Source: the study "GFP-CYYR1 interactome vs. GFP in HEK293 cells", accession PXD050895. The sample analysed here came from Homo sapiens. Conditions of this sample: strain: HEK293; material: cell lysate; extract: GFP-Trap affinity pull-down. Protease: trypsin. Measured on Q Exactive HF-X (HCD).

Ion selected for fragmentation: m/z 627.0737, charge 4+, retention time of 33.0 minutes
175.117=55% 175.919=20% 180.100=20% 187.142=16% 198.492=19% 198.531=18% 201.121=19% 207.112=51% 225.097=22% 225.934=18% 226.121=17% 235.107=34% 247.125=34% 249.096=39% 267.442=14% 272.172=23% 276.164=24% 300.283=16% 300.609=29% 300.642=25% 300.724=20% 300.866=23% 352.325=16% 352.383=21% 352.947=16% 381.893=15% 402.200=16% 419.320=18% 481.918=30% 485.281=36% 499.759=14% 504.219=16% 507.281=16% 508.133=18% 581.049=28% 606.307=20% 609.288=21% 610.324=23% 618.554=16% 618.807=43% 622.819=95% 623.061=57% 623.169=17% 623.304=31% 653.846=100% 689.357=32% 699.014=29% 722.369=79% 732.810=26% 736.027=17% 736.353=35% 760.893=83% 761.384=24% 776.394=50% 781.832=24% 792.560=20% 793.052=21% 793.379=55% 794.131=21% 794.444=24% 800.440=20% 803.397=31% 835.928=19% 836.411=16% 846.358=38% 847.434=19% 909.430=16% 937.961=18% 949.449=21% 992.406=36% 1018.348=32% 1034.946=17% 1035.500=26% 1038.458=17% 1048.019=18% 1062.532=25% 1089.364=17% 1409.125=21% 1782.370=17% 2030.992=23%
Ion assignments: y11++ = 653.85; p-NH3++++ = 622.82; y12++ = 722.37; y1 = 175.12; y12+++ = 481.92; y18+++ = 699.01; b10 = 1062.53; y10++ = 610.32; y21+++ = 793.05; b9 = 949.45; y14++ = 835.93; y16++ = 937.96; y18++ = 1048.02; b5-NH3++ = 226.12
Best match: KGPQGYGFNLHSDKSRPGQYIR
How sure: 0.90
Modifications: none | Chemical formula: C111H169N35O32 | Calculated mass: 2504.2673 Da | Precursor error: -0.6 ppm | Explained intensity: 25% | Cleavages seen: 9 of 21 | Protein match: Na(+)/H(+) exchange regulatory cofactor NHE-RF2 (NHERF2, Q15599) | Residues: 156-177 | Precursor neutral mass: 2504.266 Da